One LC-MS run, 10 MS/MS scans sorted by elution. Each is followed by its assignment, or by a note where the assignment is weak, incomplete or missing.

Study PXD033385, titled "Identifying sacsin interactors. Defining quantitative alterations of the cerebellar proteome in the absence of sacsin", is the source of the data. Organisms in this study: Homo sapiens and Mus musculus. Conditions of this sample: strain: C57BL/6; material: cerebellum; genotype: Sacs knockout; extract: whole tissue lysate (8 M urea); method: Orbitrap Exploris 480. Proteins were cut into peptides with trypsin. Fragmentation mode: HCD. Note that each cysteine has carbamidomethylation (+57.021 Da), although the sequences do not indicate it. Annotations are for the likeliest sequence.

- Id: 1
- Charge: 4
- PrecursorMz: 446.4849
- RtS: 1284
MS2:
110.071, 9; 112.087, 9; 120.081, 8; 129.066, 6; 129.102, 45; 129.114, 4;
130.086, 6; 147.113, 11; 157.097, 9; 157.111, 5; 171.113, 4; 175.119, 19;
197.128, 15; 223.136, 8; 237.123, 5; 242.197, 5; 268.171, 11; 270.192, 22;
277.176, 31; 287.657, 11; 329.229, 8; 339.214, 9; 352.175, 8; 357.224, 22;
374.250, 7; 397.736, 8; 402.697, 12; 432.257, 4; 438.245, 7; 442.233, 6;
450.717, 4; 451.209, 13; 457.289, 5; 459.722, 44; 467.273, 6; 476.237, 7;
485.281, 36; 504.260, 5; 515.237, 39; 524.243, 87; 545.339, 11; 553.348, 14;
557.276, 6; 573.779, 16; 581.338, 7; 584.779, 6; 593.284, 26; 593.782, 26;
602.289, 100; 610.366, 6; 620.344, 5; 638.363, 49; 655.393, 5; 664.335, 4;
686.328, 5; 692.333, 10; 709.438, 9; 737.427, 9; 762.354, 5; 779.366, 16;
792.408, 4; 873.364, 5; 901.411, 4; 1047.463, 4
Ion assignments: no ion series assigned
Candidate: no confident match

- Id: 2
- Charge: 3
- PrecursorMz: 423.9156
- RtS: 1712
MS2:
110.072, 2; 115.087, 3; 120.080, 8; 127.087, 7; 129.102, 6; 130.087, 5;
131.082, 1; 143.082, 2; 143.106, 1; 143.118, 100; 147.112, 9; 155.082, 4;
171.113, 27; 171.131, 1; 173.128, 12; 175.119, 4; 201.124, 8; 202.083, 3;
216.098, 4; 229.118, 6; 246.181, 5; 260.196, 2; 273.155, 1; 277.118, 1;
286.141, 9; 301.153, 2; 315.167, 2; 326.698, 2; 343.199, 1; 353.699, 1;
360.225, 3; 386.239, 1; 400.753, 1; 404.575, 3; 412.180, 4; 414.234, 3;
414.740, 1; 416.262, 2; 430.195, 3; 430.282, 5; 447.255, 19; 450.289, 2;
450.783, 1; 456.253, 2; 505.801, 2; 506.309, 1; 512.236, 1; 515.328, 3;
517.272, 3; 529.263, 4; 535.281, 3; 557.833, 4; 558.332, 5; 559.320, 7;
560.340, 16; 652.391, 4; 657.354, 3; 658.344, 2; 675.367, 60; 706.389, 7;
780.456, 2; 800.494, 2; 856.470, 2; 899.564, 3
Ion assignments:
mz,ion
147.11,y1 +K
260.20,y2 +L
800.49,y7
400.75,y7++
899.56,y8 +V
450.29,y8++
557.83,y10++ +SQ
404.58,y11+++ +P
155.08,b2 +GP
129.10,y1-H2O
130.09,y1-NH3
505.80,y9-NH3++
127.09,a2
558.33,y10++ 13C
Candidate: GPSQVGDRLVLK with an M+1 precursor
Est. probability: 75%

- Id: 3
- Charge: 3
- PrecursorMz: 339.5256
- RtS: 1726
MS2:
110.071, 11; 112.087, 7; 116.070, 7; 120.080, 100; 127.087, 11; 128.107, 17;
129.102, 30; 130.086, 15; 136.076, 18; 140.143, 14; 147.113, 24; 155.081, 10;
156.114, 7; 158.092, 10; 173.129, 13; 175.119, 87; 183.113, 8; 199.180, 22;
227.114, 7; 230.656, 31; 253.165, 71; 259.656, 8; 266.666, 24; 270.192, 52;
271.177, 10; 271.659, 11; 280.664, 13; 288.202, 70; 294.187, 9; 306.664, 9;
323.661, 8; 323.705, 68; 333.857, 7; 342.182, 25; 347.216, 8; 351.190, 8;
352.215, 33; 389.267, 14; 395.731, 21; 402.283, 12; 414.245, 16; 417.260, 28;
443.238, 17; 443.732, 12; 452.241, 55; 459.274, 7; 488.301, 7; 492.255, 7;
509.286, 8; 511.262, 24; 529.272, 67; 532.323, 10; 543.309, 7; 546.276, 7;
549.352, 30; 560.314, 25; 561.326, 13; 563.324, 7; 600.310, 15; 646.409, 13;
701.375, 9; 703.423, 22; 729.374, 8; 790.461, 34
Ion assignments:
mz,ion
175.12,y1 +R
288.20,y2 +I
414.25,y4 +GS[-18.0106]
529.27,y5 +D
600.31,y6 +A
452.24,y8++ +RF
270.19,b2 +LR
417.26,b3 +F
488.30,b4 +A
729.37,b7 +DGS[-18.0106]
158.09,y1-NH3
271.18,y2-NH3
511.26,y5-H2O
443.24,y8-H2O++
443.73,y8-NH3++
253.17,b2-NH3
127.09,b2-NH3++
389.27,a3
701.38,a7
183.11,internal S[-18.0106]I
112.09,imm R-NH3
120.08,imm F
Candidate: LRFADGS[-18.0106]IR
Est. probability: 80%
Could also be: LRFAD[-18.0106]GSIR (10%)
The site of the modification is ambiguous.

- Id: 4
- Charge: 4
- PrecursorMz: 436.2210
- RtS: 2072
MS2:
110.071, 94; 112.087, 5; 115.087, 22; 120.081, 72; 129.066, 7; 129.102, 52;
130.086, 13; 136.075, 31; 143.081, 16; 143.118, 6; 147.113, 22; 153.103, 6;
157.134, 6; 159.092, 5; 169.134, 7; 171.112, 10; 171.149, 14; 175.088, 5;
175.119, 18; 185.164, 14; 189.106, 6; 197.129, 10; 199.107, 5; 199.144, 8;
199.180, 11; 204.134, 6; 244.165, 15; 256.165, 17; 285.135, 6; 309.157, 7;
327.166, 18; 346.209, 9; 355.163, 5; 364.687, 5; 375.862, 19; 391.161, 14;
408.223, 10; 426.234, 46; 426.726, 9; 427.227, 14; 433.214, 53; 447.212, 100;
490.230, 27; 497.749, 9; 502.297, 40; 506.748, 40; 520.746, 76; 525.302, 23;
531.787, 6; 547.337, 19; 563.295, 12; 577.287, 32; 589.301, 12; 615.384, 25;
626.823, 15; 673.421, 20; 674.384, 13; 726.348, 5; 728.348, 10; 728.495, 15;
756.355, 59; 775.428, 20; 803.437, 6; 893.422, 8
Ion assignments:
mz,ion
147.11,y1 +K
391.16,y3 +N[-17.0265]M[+15.9949]
490.23,y4 +V
589.30,y5 +V
433.21,b3 +FRE
756.36,b5 +WH
893.42,b6 +H
447.21,b6++
520.75,b7++ +F
577.29,b8++ +L
626.82,b9++ +V
129.10,y1-H2O
130.09,y1-NH3
327.17,y3-CH4SO
426.23,y4-CH4SO
525.30,y5-CH4SO
171.15,internal VV-CO
199.14,internal VV
285.14,internal HF
110.07,imm H
112.09,imm R-NH3
120.08,imm F
159.09,imm W
Candidate: FREWHHFLVVN[-17.0265]M[+15.9949]K
Est. probability: 75%

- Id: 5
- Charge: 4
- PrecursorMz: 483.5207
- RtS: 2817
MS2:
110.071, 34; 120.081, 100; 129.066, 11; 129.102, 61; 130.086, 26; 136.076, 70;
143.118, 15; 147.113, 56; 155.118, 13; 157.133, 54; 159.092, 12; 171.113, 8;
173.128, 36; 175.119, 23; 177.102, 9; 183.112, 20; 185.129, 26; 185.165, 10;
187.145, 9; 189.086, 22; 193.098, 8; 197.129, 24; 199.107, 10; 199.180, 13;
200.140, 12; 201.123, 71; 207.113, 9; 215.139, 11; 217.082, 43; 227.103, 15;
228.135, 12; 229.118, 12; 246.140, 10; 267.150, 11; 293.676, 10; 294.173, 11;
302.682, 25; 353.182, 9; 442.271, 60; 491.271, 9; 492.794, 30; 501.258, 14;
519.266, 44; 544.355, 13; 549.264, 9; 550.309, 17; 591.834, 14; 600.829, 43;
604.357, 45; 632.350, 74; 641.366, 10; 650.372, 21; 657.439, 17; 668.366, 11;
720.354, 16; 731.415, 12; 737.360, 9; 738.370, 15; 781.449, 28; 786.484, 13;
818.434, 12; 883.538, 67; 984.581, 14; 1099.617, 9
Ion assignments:
mz,ion
147.11,y1 +K
544.36,y4 +QRL
657.44,y5 +L
786.48,y6 +E
883.54,y7 +P
442.27,y7++
984.58,y8 +T
492.79,y8++
1099.62,y9 +D
550.31,y9++
600.83,y10++ +T
650.37,y11++ +V
519.27,b5
632.35,b6 +I
731.42,b7 +V
129.10,y1-H2O
130.09,y1-NH3
200.14,y3-NH3++
641.37,y11-H2O++
501.26,b5-H2O
491.27,a5
604.36,a6
171.11,internal TP-CO
173.13,internal SI-CO
183.11,internal SI-H2O
189.09,internal TD-CO
199.11,internal TP
201.12,internal SI
217.08,internal TD
227.10,internal PE
120.08,imm F
Candidate: GR[+14.0157]GFSIVTDTPELQRLK
Est. probability: 85%

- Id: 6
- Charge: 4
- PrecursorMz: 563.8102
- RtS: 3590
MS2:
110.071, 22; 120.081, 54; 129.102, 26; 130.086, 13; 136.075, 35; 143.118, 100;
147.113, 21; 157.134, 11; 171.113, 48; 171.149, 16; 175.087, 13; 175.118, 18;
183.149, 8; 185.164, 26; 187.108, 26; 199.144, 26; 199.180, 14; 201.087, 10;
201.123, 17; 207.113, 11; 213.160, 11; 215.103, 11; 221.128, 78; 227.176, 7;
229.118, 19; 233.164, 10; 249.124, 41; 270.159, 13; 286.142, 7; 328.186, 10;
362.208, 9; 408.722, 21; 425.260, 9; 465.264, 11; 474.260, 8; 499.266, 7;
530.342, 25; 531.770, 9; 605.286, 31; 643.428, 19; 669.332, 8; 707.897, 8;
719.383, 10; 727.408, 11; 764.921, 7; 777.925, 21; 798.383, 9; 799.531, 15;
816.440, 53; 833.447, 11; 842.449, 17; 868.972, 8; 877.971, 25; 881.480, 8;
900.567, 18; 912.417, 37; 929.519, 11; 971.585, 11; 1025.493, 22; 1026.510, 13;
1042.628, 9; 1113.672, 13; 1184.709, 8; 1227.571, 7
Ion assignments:
mz,ion
147.11,y1 +K
530.34,y5
643.43,y6 +I
799.53,y8 +GV
900.57,y9 +T
971.59,y10 +A
1042.63,y11 +A
1113.67,y12 +A
1184.71,y13 +A
727.41,y16++ +GT[-18.0106]E
777.93,y17++ +T
842.45,y18++ +E
877.97,y19++ +A
171.11,b2 +AV
129.10,y1-H2O
130.09,y1-NH3
833.45,y18-H2O++
868.97,y19-H2O++
143.12,a2
286.14,internal DVA
328.19,internal VLD
Candidate: AVLDVAETGT[-18.0106]EAAAATGVIGGIRK
Est. probability: 50%
Could also be: AVLDVAETGTE[-18.0106]AAAATGVIGGIRK (20%); AVLDVAET[-18.0106]GTEAAAATGVIGGIRK (15%)
The site of the modification is ambiguous.
Source protein: Serine protease inhibitor A3K (Serpina3k, P07759)

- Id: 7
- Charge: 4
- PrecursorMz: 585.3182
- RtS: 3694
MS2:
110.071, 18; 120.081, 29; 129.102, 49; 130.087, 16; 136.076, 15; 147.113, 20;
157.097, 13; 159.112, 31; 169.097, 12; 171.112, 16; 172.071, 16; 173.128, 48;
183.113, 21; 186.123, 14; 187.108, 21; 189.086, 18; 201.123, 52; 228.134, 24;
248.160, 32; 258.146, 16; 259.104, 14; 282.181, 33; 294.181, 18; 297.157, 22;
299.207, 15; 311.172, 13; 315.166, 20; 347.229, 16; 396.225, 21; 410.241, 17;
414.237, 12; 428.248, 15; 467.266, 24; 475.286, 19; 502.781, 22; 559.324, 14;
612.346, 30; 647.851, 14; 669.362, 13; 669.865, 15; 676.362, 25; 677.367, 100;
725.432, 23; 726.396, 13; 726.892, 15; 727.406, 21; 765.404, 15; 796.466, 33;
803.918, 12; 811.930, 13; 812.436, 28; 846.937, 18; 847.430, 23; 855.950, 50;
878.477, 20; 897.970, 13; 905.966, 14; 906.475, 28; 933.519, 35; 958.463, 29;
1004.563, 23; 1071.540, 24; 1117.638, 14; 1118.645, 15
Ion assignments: no ion series assigned
Candidate: unknown

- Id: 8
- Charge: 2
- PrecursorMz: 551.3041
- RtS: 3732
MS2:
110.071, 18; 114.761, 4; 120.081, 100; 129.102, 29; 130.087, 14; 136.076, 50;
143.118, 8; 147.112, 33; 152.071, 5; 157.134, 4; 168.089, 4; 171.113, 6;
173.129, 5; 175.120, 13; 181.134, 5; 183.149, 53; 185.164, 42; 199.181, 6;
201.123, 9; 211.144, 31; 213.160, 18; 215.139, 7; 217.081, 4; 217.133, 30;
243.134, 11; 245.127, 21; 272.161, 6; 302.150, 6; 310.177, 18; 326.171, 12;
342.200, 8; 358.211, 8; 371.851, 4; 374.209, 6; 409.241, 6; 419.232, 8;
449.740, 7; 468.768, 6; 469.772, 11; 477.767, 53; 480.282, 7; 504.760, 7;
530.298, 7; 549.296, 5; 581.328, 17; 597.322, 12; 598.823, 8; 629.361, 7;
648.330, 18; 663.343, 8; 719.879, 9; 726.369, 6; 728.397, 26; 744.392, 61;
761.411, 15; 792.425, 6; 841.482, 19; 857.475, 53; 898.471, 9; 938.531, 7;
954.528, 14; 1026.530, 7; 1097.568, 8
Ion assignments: no ion series assigned
Candidate: not identified

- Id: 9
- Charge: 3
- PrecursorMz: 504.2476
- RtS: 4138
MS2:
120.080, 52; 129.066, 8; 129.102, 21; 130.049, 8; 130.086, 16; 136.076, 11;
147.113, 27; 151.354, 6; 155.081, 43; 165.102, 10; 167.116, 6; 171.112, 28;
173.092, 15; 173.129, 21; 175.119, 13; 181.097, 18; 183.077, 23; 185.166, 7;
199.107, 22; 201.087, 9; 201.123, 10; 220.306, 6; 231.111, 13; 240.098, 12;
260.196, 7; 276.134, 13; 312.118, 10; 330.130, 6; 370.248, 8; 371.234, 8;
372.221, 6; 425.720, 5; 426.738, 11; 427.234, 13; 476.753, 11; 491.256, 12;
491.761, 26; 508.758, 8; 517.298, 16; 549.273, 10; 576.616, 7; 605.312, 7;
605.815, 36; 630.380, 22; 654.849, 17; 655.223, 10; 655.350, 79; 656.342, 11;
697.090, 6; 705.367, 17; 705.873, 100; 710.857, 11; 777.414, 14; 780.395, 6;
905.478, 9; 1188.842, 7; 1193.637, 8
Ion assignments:
mz,ion
147.11,y1 +K
260.20,y2 +L
517.30,y4 +EQ
630.38,y5 +L
777.41,y6 +M[+15.9949]
905.48,y7 +Q
201.09,b2 +EA
330.13,b3 +E
129.10,y1-H2O
130.09,y1-NH3
370.25,y3-H2O
508.76,y8-NH3++
183.08,b2-H2O
312.12,b3-H2O
173.09,a2
120.08,imm F
Candidate: EAEFQQM[+15.9949]LEQLK with an M+1 precursor
Est. probability: 70%
Could also be: EAEFQQM[+15.9949]IEQLK with an M+1 precursor (30%)
These differ only by I and L, which have the same mass.

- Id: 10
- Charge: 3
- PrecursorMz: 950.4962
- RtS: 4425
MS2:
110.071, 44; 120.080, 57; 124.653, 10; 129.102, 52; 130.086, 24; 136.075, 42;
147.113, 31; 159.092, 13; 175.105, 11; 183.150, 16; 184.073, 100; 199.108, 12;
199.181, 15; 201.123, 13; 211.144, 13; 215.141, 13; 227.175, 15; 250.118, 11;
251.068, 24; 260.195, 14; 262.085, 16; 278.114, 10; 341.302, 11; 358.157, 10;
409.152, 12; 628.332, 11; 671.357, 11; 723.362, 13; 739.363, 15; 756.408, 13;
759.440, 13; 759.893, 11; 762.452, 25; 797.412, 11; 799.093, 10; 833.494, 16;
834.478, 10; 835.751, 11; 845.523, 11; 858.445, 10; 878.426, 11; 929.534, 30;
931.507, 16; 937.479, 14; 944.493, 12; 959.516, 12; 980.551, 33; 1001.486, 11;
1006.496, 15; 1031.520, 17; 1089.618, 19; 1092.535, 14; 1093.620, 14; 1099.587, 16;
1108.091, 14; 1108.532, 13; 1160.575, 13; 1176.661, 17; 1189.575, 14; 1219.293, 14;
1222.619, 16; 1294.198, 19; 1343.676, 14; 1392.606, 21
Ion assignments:
mz,ion
147.11,y1 +K
260.20,y2 +L
845.52,y7
1089.62,y9 +PF
1176.66,y10 +S
1294.20,y22++
262.09,b2 +NM[+15.9949]
1189.58,b10
129.10,y1-H2O
130.09,y1-NH3
944.49,precursor-NH3+++
120.08,imm F
Candidate: NM[+15.9949]EEEVAITRIEQLSPFPFDLLLK with an M+1 precursor
Est. probability: 75%